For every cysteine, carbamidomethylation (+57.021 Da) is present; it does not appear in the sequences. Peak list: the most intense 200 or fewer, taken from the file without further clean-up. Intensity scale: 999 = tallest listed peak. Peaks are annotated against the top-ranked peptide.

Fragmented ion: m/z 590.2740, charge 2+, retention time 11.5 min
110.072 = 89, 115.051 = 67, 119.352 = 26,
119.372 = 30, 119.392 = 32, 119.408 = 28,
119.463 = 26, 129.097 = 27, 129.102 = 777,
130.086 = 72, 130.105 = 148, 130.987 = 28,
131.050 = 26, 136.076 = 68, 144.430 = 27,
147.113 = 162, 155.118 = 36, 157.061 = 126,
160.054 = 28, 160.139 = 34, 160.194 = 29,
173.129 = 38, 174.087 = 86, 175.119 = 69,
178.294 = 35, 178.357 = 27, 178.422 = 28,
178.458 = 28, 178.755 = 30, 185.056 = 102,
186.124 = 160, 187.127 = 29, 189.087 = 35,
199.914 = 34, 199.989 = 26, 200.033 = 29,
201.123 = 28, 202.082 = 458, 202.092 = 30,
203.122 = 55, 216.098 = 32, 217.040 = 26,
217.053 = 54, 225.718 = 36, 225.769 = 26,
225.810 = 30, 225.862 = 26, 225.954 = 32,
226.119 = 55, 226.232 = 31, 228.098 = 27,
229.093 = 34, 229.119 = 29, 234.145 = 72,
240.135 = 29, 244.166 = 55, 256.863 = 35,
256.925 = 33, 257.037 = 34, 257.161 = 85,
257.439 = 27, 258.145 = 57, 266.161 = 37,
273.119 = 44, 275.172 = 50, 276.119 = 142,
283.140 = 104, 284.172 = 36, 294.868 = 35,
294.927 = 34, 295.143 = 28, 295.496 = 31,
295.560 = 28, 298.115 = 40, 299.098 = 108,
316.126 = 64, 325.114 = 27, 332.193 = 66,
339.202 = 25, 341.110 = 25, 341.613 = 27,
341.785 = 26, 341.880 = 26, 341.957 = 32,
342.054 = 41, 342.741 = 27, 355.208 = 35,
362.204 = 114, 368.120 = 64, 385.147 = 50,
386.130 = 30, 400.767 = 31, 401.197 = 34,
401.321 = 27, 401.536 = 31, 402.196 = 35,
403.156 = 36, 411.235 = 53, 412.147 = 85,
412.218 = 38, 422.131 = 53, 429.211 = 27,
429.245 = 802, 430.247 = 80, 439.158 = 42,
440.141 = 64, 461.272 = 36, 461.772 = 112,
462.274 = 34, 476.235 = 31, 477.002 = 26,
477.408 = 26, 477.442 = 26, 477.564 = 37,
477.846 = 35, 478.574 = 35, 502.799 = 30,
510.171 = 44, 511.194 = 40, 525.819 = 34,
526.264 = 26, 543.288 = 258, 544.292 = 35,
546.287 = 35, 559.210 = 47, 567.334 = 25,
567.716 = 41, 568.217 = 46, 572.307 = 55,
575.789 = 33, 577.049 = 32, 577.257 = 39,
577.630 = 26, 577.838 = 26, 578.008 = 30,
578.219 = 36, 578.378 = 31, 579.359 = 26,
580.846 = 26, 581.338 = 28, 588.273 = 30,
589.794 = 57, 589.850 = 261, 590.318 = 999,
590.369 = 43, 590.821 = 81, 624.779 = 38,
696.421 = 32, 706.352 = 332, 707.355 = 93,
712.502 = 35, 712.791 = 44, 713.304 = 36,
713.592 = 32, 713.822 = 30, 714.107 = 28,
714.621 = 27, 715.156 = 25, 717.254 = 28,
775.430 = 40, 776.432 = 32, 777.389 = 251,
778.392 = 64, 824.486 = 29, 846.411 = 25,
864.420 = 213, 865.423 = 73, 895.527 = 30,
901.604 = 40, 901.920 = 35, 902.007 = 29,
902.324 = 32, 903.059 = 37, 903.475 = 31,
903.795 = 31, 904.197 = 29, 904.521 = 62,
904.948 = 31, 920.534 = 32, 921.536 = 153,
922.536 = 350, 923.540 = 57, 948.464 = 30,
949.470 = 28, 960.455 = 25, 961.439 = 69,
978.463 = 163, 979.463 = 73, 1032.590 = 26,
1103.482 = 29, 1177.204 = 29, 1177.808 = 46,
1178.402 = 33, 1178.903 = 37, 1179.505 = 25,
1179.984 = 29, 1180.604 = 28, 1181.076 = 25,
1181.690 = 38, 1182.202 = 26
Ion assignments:
ion	m/z
y(1)	147.113
y(2)	275.172
y(3)	332.193
y(4)	429.245
y(5)	543.288
y(6)	706.352
y(7)	777.389
y(8)	864.420
y(9)	978.463
b(2)	202.082
b(3)	316.126
b(4)	403.156
y(1)-H2O	129.102
y(1)-NH3	130.086
y(2)-H2O	257.161
y(2)-NH3	258.145
y(4)-H2O	411.235
y(4)-NH3	412.218
y(5)-NH3	526.264
y(8)-H2O	846.411
y(9)-H2O	960.455
y(9)-NH3	961.439
b(2)-NH3	185.056
b(3)-H2O	298.115
b(3)-NH3	299.098
b(4)-H2O	385.147
b(4)-NH3	386.130
a(2)	174.087
int(NN)	229.093
int(NSA)	273.119
int(PGQ)	283.140
Imm-Y	136.076
y(1)-H2O isotope	130.105
y(4) isotope	430.247
y(5) isotope	544.292
y(6) isotope	707.355
y(7) isotope	778.392
y(8) isotope	865.423
y(9) isotope	979.463
Ranking: {"SNNSAYNPGQK": "very high"}
Intensity explained: 41% | Bond coverage: 9 of 10 | Organism: Phaffia rhodozyma

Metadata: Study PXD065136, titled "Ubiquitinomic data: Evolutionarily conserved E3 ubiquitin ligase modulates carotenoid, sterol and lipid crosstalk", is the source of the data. Sample from Phaffia rhodozyma. The sample: strain: CBS 6938; genotype: wild type; material: cells; time: 12 h culture; extract: K-ε-GG ubiquitin remnant peptide enrichment. Enzyme: trypsin. Acquisition: HCD on Q Exactive HF-X.